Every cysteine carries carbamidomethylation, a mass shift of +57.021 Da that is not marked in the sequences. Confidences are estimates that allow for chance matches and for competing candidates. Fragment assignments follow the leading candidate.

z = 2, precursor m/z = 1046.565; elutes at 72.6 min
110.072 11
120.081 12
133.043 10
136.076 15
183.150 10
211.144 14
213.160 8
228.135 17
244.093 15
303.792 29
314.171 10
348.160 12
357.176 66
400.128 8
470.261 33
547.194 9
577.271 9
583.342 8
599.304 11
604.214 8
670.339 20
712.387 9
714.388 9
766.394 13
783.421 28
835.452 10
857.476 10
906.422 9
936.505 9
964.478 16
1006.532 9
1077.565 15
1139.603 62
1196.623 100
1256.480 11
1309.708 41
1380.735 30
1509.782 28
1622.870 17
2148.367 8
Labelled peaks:
857.48  y7
1139.60  y10
1196.62  y11
1309.71  y12
1380.74  y13
1509.78  y14
1622.87  y15
228.14  b2
357.18  b3
470.26  b4
583.34  b5
712.39  b6
783.42  b7
766.39  b7-NH3
936.51  b9-NH3
183.15  internal-PL-CO
211.14  internal-PL
244.09  internal-NE
314.17  internal-IEA
Peptide: INEIIEAIGPANPLREEIT (prob. 0.99)
Theoretical neutral mass: 2091.1212 Da
Stretches of unproven order: I1-N2, P10-N12, P13-T19

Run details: This sample is of Actinia fragacea origin. Cleavage enzyme: trypsin. Peptides were fragmented with HCD and the spectra were recorded on Q Exactive HF.